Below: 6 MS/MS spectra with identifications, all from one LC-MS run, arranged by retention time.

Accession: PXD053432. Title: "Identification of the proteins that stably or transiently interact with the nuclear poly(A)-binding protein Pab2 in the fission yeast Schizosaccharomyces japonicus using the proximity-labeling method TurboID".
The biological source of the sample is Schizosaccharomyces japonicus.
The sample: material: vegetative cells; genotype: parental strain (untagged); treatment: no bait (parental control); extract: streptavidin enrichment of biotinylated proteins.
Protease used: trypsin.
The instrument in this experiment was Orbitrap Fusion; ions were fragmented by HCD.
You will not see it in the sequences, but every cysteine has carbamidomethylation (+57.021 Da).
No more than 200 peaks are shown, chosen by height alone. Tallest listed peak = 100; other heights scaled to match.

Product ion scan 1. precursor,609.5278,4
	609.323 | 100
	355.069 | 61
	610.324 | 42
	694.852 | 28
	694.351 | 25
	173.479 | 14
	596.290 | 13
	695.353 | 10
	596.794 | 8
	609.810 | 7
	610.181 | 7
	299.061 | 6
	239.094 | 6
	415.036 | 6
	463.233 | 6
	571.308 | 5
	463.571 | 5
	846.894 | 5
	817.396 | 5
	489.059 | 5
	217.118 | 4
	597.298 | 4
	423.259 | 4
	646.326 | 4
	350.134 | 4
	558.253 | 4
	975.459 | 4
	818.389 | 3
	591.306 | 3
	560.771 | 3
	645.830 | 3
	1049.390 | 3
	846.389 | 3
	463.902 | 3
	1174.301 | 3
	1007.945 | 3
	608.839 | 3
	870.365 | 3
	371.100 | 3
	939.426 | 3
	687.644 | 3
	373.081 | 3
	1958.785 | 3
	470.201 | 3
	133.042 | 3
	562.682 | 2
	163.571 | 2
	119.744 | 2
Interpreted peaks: y2 +PT at 217.118 | y5 +PEK at 571.308 | y10++ at 560.771 | y11++ +A at 596.290 | y12++ +V at 645.830 | y13++ +P at 694.351 | y13+++ at 463.233 | y16++ +GSC at 846.389 | y18++ +GE at 939.426 | b6 at 558.253 | b10-H2O at 870.365 | Imm-C(cam) at 133.042 | y13+++ isotope at 463.571 | y13+++ 2nd isotope at 463.902 | y11++ isotope at 596.794 | y11++ 2nd isotope at 597.298 | y12++ isotope at 646.326 | y13++ isotope at 694.852 | y13++ 2nd isotope at 695.353 | y16++ isotope at 846.894
Putative IDs:
1. AASEQAGEGSCPVATSSHHPEKPT, probability 90%

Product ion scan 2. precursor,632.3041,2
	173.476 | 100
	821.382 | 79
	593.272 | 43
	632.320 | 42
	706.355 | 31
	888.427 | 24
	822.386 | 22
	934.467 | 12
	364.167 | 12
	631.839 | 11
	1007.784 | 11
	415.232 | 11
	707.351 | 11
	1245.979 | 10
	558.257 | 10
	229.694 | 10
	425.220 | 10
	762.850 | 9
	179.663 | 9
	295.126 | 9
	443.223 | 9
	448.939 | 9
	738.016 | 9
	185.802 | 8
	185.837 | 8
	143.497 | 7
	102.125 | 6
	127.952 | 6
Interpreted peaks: y3 +CGK at 364.167 | y6 +GTA at 593.272 | y7 +L at 706.355 | y8 +D at 821.382 | y9 +I at 934.467 | b5 at 443.223 | b6 +D at 558.257 | a5 at 415.232 | y8 isotope at 822.386
Putative IDs:
1. AGSNIDLGTACGK, probability 90%

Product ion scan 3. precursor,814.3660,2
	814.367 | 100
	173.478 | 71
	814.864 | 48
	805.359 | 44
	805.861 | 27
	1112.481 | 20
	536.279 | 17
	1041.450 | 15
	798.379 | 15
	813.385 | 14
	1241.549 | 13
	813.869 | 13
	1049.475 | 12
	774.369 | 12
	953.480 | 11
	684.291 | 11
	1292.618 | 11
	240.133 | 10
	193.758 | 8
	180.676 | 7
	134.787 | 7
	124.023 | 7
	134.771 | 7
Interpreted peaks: y5 at 536.279 | y7 +FD at 798.379 | y9 +DQ at 1041.450 | y10 +A at 1112.481 | y11 +E at 1241.549 | b12++ at 684.291 | b2-H2O at 240.133 | precursor-H2O++ at 805.359 | precursor++ at 814.367 | precursor-H2O++ isotope at 805.861 | precursor++ isotope at 814.864
Putative IDs:
1. EKEEADQFDAFGNK, probability 90%

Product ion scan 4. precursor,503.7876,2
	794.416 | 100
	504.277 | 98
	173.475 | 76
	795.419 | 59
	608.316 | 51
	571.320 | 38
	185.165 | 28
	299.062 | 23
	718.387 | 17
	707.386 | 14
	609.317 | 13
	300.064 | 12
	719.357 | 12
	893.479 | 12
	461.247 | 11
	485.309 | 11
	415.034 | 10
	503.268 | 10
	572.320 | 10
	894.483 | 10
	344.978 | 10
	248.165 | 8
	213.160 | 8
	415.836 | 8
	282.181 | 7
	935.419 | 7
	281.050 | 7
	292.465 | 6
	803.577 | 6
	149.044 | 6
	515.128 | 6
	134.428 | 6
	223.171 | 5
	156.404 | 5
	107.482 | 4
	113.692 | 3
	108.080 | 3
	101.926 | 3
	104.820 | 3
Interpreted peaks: y5 at 461.247 | y6 +F at 608.316 | y7 +V at 707.386 | y8 +S at 794.416 | y9 +V at 893.479 | b2 +IV at 213.160 | b3-H2O at 282.181 | a2 at 185.165 | y6 isotope at 609.317 | y8 isotope at 795.419 | y9 isotope at 894.483
Putative IDs:
1. IVSVFGTGAR, probability 99%

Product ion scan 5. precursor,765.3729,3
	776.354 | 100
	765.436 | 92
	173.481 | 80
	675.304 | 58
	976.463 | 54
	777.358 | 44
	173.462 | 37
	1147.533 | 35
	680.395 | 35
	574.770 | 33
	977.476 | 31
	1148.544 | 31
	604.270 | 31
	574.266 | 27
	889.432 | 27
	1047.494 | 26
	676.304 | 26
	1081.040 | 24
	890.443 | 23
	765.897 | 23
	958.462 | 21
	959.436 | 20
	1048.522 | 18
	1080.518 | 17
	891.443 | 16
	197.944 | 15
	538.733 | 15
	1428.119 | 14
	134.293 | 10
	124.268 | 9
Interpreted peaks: y5 at 604.270 | y6 +A at 675.304 | y7 +T at 776.354 | y8 +L at 889.432 | y9 +S at 976.463 | y10 +A at 1047.494 | b10 at 1147.533 | b10++ at 574.266 | y9-H2O at 958.462 | y9-NH3 at 959.436 | y20-H2O++ at 1081.040 | b10++ isotope at 574.770 | y6 isotope at 676.304 | y7 isotope at 777.358 | y8 isotope at 890.443 | y8 2nd isotope at 891.443 | b10 isotope at 1148.544
Putative IDs:
1. NDYTDKEPLAVASLTADDAQR with an M+1 precursor, probability 90%

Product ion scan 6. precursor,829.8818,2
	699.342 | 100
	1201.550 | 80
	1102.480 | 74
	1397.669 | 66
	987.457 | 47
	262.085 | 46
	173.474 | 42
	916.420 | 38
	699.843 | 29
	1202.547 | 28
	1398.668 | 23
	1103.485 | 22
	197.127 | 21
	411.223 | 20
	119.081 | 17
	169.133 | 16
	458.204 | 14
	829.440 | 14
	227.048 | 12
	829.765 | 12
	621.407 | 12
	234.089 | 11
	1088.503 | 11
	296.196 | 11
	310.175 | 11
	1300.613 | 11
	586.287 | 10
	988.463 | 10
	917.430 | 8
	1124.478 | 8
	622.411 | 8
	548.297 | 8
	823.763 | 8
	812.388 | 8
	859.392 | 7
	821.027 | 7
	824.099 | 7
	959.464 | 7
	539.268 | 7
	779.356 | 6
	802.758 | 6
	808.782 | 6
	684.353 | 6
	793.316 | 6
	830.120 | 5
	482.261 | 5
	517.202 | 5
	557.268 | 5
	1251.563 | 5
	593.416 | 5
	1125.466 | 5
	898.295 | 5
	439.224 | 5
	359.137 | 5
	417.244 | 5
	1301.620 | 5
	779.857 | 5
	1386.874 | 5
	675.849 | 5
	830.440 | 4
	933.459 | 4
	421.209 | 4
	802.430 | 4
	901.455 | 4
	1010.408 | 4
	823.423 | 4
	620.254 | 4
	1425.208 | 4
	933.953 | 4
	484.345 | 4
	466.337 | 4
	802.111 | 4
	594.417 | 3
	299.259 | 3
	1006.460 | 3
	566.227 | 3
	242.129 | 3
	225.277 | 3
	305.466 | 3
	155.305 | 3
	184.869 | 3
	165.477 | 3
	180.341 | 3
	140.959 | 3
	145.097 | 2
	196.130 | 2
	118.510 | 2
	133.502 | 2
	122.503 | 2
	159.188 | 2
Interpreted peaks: y2 +YK at 310.175 | y3 +E at 439.224 | y4 +F at 586.287 | y6 +CL at 859.392 | y7 +G at 916.420 | y8 +A at 987.457 | y9 +D at 1102.480 | y10 +V at 1201.550 | y11 +V at 1300.613 | y12 +P at 1397.669 | y12++ at 699.342 | y13++ +C at 779.356 | b2 +TC at 262.085 | b3 +P at 359.137 | b4 +V at 458.204 | b5 +V at 557.268 | y3-H2O at 421.209 | b5-H2O at 539.268 | a2 at 234.089 | internal PV-CO at 169.133 | internal PV at 197.127 | internal PVV at 296.196 | internal PVVD at 411.223 | internal PVVDA at 482.261 | y12++ isotope at 699.843 | y13++ isotope at 779.857 | y7 isotope at 917.430 | y8 isotope at 988.463 | y9 isotope at 1103.485 | y10 isotope at 1202.547 | y11 isotope at 1301.620 | y12 isotope at 1398.668
Putative IDs:
1. TCPVVDAGCLFEYK, probability 99%